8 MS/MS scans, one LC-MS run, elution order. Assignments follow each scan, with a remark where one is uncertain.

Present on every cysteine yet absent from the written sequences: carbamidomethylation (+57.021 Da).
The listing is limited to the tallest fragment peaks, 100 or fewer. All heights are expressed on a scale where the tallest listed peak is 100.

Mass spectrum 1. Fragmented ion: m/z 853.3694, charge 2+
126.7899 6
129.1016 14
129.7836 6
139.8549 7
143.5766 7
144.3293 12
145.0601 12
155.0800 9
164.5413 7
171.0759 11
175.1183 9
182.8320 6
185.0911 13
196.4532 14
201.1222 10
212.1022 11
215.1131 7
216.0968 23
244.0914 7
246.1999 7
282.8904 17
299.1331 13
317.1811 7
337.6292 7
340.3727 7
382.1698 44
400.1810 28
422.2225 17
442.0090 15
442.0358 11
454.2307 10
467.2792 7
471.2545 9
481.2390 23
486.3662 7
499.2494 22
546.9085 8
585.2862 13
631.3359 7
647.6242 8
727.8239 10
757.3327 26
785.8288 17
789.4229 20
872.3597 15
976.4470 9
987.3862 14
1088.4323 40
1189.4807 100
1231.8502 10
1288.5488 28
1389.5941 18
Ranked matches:
1. SGATTVTTDDGDYSTSK: 99%
Modified residues: none
Calculated mass: 1704.7326 Da
Identified fragments: {"422.2225": "y4", "585.2862": "y5", "757.3327": "y7", "872.3597": "y8", "987.3862": "y9", "1088.4323": "y10", "1189.4807": "y11", "1288.5488": "y12", "1389.5941": "y13", "145.0601": "b2", "216.0968": "b3", "129.1016": "y1-H2O", "317.1811": "y3-H2O", "299.1331": "b4-H2O", "400.1810": "b5-H2O", "499.2494": "b6-H2O", "201.1222": "int. TV"}

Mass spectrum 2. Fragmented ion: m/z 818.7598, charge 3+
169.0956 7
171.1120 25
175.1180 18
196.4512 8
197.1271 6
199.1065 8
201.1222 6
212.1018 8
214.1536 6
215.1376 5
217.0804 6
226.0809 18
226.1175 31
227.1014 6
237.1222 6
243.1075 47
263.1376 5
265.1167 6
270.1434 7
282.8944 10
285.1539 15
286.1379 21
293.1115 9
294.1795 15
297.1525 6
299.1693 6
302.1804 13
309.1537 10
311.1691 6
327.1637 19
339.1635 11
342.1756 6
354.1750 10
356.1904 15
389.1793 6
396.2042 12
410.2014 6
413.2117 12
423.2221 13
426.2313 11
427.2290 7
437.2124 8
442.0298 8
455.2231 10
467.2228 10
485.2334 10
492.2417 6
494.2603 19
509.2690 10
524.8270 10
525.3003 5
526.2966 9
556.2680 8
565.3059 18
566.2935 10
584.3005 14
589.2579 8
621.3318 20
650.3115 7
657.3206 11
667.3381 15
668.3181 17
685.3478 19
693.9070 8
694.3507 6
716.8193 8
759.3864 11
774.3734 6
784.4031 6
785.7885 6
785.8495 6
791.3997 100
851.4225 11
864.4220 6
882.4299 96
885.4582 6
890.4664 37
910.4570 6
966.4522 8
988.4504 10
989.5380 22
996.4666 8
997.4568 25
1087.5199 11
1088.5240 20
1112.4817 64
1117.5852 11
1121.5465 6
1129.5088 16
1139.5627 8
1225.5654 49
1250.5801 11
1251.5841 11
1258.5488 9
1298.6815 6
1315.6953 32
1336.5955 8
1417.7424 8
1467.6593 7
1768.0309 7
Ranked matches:
1. PATNTVTPQQTPTQVVPEYQVR: 99%
Modified residues: none
Calculated mass: 2453.2551 Da
Identified fragments: {"175.1180": "y1", "565.3059": "y4", "694.3507": "y5", "791.3997": "y6", "396.2042": "y6^2", "890.4664": "y7", "989.5380": "y8", "1117.5852": "y9", "1315.6953": "y11", "885.4582": "y15^2", "169.0956": "b2", "270.1434": "b3", "485.2334": "b5", "584.3005": "b6", "685.3478": "b7", "910.4570": "b9", "1139.5627": "b11", "339.1635": "y5-NH3^2", "774.3734": "y6-NH3", "467.2228": "b5-H2O", "566.2935": "b6-H2O", "667.3381": "b7-H2O", "668.3181": "b7-NH3", "1121.5465": "b11-H2O", "309.1537": "int. TPQ-H2O", "327.1637": "int. TPQ", "354.1750": "int. PQQ", "426.2313": "int. VTPQ", "455.2231": "int. TPQQ", "525.3003": "int. PTQVV"}

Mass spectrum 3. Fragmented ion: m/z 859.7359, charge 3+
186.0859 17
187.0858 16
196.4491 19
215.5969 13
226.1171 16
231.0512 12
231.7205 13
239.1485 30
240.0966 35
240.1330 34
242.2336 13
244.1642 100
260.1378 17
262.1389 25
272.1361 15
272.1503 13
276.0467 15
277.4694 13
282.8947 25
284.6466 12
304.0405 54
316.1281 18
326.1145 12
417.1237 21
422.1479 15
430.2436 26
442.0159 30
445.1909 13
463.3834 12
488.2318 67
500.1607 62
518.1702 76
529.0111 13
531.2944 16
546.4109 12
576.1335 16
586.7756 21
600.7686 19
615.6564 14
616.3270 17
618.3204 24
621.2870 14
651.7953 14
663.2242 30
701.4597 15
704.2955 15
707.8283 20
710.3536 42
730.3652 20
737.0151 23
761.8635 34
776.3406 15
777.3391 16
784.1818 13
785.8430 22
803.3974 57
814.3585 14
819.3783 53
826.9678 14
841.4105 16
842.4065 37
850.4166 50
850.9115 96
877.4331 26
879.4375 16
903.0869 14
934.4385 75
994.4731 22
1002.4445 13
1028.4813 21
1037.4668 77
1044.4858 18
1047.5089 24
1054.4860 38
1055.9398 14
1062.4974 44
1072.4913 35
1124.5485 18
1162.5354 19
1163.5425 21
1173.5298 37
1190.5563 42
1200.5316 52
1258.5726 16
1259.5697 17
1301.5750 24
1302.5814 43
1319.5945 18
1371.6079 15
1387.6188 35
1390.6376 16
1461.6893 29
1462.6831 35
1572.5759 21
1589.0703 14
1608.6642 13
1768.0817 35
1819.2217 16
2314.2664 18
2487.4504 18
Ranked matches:
1. TTGGR(+0.98)HVSSSTWEQQMNASTWPK: 90%
Modified residues: citrullination on R5
Calculated mass: 2576.1714 Da
Identified fragments: {"244.1642": "y2", "430.2436": "y3", "531.2944": "y4", "618.3204": "y5", "803.3974": "y7", "934.4385": "y8", "1062.4974": "y9", "1190.5563": "y10", "1319.5945": "y11", "710.3536": "b7", "1072.4913": "b11", "1258.5726": "b12", "1387.6188": "b13", "1044.4858": "y9-H2O", "1173.5298": "y10-NH3", "586.7756": "y10-H2O^2", "1301.5750": "y11-H2O", "1302.5814": "y11-NH3", "651.7953": "y11-NH3^2", "1054.4860": "b11-H2O", "272.1361": "int. GGR(+0.98)", "1259.5697": "b12 13C"}

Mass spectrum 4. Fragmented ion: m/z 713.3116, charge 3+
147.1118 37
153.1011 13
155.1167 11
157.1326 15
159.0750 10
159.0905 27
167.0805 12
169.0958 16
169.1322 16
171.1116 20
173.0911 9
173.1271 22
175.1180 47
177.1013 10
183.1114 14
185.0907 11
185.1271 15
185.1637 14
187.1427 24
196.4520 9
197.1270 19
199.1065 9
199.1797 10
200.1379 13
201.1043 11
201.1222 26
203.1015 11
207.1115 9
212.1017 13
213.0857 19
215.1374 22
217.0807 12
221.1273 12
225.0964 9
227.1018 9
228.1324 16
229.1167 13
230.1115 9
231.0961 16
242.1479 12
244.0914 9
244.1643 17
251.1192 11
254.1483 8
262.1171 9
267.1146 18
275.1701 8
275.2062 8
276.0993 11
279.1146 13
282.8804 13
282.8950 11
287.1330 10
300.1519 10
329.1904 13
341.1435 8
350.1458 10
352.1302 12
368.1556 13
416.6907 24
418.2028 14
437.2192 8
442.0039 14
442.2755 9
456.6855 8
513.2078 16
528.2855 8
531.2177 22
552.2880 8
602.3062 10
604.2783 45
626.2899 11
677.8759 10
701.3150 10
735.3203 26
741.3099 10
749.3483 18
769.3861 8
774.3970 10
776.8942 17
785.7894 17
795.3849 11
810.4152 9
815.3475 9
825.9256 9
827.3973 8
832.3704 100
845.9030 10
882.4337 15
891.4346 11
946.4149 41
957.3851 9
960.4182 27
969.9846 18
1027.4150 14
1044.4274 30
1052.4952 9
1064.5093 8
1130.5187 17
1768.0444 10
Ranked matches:
1. ETHYIDNNGFNPMWNER selected as M+1: 95%
Modified residues: none
Calculated mass: 2135.9119 Da
Identified fragments: {"175.1180": "y1", "418.2028": "y3", "604.2783": "y4", "735.3203": "y5", "832.3704": "y6", "416.6907": "y6^2", "946.4149": "y7", "231.0961": "b2", "368.1556": "b3", "531.2177": "b4", "1044.4274": "b9", "287.1330": "y2-NH3", "815.3475": "y6-NH3", "213.0857": "b2-H2O", "350.1458": "b3-H2O", "513.2078": "b4-H2O", "626.2899": "b5-H2O", "741.3099": "b6-H2O", "1027.4150": "b9-NH3", "203.1015": "a2", "159.0905": "W immonium"}

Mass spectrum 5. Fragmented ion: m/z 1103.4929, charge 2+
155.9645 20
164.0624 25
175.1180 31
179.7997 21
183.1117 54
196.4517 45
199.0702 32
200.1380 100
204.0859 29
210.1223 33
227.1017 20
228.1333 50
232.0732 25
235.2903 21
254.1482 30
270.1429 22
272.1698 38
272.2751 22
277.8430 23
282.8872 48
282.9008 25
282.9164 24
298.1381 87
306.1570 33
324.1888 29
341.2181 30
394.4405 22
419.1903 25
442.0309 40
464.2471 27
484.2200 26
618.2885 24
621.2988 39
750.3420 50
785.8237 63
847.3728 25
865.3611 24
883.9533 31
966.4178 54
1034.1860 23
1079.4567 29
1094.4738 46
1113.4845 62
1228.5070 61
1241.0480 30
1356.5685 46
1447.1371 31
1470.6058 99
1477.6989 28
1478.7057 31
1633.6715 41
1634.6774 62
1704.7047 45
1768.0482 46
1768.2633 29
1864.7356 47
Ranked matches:
1. QVICAYNQDFTDESEVMR selected as M+1: 90%
Modified residues: only the fixed ones
Calculated mass: 2203.9514 Da
Identified fragments: {"175.1180": "y1", "306.1570": "y2", "621.2988": "y5", "750.3420": "y6", "865.3611": "y7", "966.4178": "y8", "1113.4845": "y9", "1228.5070": "y10", "1356.5685": "y11", "1470.6058": "y12", "1633.6715": "y13", "1704.7047": "y14", "1864.7356": "y15", "228.1333": "b2", "341.2181": "b3", "210.1223": "b2-H2O", "324.1888": "b3-NH3", "484.2200": "b4-NH3", "200.1380": "a2", "1094.4738": "precursor-NH3^2", "232.0732": "int. CA", "1634.6774": "y13 13C"}

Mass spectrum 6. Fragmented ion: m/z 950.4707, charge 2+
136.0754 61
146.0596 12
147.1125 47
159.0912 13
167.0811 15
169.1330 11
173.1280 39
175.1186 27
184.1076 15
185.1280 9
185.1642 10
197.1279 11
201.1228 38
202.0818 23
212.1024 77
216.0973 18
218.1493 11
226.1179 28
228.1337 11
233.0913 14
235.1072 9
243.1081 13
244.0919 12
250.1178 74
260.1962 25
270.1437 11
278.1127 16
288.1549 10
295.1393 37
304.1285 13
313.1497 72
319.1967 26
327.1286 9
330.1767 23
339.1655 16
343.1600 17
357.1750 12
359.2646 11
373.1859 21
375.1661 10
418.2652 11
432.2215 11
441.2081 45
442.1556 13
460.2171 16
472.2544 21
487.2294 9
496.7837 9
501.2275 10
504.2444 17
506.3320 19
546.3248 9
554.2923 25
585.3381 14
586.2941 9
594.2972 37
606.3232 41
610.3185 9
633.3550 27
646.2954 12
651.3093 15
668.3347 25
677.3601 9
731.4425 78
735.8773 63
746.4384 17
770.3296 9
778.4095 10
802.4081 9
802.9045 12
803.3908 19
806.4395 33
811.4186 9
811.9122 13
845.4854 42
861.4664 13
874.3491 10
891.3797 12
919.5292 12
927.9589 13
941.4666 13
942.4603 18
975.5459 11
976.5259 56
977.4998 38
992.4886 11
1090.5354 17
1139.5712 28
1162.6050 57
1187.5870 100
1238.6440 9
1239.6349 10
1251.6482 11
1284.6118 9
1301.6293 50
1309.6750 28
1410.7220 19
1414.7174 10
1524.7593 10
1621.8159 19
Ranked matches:
1. NYPNTFWMNPQFVIK selected as M+1: 99%
Modified residues: none
Calculated mass: 1897.9185 Da
Identified fragments: {"147.1125": "y1", "260.1962": "y2", "359.2646": "y3", "506.3320": "y4", "731.4425": "y6", "845.4854": "y7", "976.5259": "y8", "1162.6050": "y9", "1309.6750": "y10", "1410.7220": "y11", "1524.7593": "y12", "1621.8159": "y13", "811.4186": "y13^2", "278.1127": "b2", "375.1661": "b3", "802.4081": "y13-H2O^2", "802.9045": "y13-NH3^2", "250.1178": "a2", "295.1393": "int. PNT-H2O", "313.1497": "int. PNT", "373.1859": "int. PQF", "460.2171": "int. PNTF", "472.2544": "int. PQFV", "487.2294": "int. NPQF", "585.3381": "int. PQFVI", "646.2954": "int. PNTFW", "136.0754": "Y immonium", "159.0912": "W immonium"}

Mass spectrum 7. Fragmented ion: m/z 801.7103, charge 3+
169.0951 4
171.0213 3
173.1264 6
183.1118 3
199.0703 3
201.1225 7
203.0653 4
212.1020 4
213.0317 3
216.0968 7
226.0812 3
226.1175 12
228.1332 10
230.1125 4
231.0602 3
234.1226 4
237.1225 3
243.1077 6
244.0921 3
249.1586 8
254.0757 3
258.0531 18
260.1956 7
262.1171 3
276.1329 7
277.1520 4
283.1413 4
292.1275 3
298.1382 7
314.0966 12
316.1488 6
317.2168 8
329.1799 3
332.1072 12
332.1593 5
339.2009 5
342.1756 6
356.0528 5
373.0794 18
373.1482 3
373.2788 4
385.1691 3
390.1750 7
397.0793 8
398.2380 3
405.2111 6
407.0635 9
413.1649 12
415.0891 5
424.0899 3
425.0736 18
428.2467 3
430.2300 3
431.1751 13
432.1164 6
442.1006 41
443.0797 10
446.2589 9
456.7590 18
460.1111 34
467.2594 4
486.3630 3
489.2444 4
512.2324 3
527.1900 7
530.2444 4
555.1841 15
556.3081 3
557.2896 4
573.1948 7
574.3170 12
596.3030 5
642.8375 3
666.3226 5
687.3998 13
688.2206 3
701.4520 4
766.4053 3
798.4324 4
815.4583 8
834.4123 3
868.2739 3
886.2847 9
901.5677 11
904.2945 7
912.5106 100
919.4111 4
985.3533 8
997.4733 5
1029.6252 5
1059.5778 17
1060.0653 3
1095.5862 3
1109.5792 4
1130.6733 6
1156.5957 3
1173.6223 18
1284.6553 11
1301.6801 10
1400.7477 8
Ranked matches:
1. CN(-17.03)DSLDDTVVQNFPQIQEGLK: 75%
Identified fragments: {"260.1956": "y2", "317.2168": "y3", "446.2589": "y4", "574.3170": "y5", "687.3998": "y6", "815.4583": "y7", "912.5106": "y8", "456.7590": "y8^2", "1059.5778": "y9", "1173.6223": "y10", "1301.6801": "y11", "1400.7477": "y12", "258.0531": "b2", "373.0794": "b3", "460.1111": "b4", "573.1948": "b5", "688.2206": "b6", "904.2945": "b8", "428.2467": "y4-H2O", "556.3081": "y5-H2O", "557.2896": "y5-NH3", "798.4324": "y7-NH3", "1156.5957": "y10-NH3", "1284.6553": "y11-NH3", "356.0528": "b3-NH3", "442.1006": "b4-H2O", "443.0797": "b4-NH3", "555.1841": "b5-H2O", "886.2847": "b8-H2O", "985.3533": "b9-H2O", "432.1164": "a4", "173.1264": "int. SL-CO", "183.1118": "int. SL-H2O", "201.1225": "int. SL", "203.0653": "int. DS", "226.1175": "int. PQ", "228.1332": "int. VQ", "231.0602": "int. DD", "234.1226": "int. NF-CO", "243.1077": "int. QN", "262.1171": "int. NF", "298.1382": "int. DSL-H2O", "314.0966": "int. DDT-H2O", "316.1488": "int. DSL", "332.1072": "int. DDT", "339.2009": "int. PQI", "342.1756": "int. VQN", "390.1750": "int. QNF", "413.1649": "int. N(-17.03)DSL", "431.1751": "int. DSLD", "467.2594": "int. PQIQ", "489.2444": "int. VQNF", "596.3030": "int. PQIQE"}

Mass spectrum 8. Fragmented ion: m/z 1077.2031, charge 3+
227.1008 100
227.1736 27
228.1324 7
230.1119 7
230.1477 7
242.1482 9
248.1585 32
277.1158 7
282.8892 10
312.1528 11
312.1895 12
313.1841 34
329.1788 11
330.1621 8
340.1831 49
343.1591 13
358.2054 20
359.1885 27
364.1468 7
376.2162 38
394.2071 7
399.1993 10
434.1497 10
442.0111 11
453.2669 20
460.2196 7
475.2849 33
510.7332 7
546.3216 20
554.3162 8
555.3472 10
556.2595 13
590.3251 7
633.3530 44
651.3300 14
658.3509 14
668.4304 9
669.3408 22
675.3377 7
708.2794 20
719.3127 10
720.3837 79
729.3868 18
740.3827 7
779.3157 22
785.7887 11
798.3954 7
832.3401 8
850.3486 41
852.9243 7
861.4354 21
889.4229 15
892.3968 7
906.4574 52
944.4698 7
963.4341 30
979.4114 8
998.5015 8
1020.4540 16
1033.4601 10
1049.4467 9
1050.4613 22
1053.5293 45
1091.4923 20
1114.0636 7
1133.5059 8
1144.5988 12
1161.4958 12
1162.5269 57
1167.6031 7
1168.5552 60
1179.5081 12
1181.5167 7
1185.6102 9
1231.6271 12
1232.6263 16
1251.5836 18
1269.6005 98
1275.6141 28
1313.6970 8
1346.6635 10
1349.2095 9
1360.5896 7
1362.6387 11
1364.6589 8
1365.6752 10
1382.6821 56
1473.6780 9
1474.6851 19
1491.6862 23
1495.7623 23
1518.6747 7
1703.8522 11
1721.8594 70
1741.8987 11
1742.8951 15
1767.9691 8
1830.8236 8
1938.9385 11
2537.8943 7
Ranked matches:
1. AQIPFTACMAALSEP(+15.99)EILTDFWSSAVQTK selected as M+1: 90%
Modified residues: oxidation on P15
Calculated mass: 3227.5519 Da
Identified fragments: {"248.1585": "y2", "376.2162": "y3", "475.2849": "y4", "546.3216": "y5", "633.3530": "y6", "720.3837": "y7", "906.4574": "y8", "1053.5293": "y9", "1168.5552": "y10", "1269.6005": "y11", "1382.6821": "y12", "1495.7623": "y13", "313.1841": "b3", "658.3509": "b6", "729.3868": "b7", "889.4229": "b8", "1020.4540": "b9", "1091.4923": "b10", "1162.5269": "b11", "1275.6141": "b12", "1362.6387": "b13", "1491.6862": "b14", "230.1477": "y2-H2O", "358.2054": "y3-H2O", "359.1885": "y3-NH3", "1251.5836": "y11-H2O", "1473.6780": "b14-H2O", "227.1736": "int. IL", "228.1324": "int. VQ", "230.1119": "int. QT", "242.1482": "int. QI", "312.1528": "int. LSE-H2O", "329.1788": "int. VQT", "330.1621": "int. LSE", "364.1468": "int. TDF", "434.1497": "int. ACMA", "708.2794": "int. PFTACM", "1474.6851": "b14-H2O 13C"}

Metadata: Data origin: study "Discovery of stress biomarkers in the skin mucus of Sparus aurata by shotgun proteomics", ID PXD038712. In terms of species, the sample is from Sparus aurata. Experimental condition: material: skin mucus; treatment: hypoxia. The protease used was trypsin. Mass spectrometer used: Q Exactive.